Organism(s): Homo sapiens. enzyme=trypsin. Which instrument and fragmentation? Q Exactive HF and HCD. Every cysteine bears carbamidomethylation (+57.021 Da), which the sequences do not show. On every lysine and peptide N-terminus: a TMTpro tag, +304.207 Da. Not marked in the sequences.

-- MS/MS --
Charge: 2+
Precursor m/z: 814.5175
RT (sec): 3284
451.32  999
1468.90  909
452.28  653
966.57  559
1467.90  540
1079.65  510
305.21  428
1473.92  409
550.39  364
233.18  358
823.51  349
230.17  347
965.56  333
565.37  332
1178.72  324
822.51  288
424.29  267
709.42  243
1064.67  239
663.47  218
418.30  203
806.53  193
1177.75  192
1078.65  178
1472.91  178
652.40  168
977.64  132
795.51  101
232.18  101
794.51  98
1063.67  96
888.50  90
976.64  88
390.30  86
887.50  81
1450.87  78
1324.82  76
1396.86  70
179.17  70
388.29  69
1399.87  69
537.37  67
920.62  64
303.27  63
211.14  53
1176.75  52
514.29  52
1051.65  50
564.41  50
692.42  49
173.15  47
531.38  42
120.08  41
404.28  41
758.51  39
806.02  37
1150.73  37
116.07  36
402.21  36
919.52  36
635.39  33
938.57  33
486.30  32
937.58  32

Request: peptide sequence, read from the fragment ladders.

Precursor m/z = 814.5175, charge = 2+, neutral mass = 1627.020 Da.

The y ions, taken from the C-terminus, build up from water plus a proton (19.018):
y1 451.32: +432.30 = K(+304.21)
y2 550.39: +99.07 = V
y3 663.47: +113.08 = L/I
y4 806.53: +143.06 = E(+14.02)
y6 976.64: +170.11 = perhaps A + V, or G + L/I (order unknown)
y7 1063.67: +87.03 = S
y8 1176.75: +113.08 = L/I
Intact peptide (MH+) less the final y ion: 451.28 = F with the terminal +304.21

In the b series, reading runs from the N-terminus and begins at a proton (1.007):
b1 452.28: +451.27 = F with the terminal +304.21
b2 565.37: +113.09 = L/I
b3 652.40: +87.03 = S
b4 709.42: +57.02 = G
b5 822.51: +113.09 = L/I
b6 965.56: +143.05 = E(+14.02)
b7 1078.65: +113.09 = L/I
How far from the last b ion to MH+ minus water? 531.37 = perhaps K(+304.21) + V (order unknown)

The match is FLSGLE[+14.0157]LVK (calculated mass 1627.021 Da). These steps cannot tell L from I.

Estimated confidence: fairly confident, 90%
Explained peaks: y_1 at 451.32 | b_1 at 452.28 | whole tag at 305.21 | y_2 at 550.39 | b_6 at 965.56 | b_2 at 565.37 | b_5 at 822.51 | a_1 at 424.29 | b_4 at 709.42 | y_3 at 663.47 | y_4 at 806.53 | b_7 at 1078.65 | b_3 at 652.40 | a_5+i at 795.51 | a_5 at 794.51 | y_7 at 1063.67 | y_6 at 976.64 | a_2 at 537.37 | y_8 at 1176.75 | F immonium at 120.08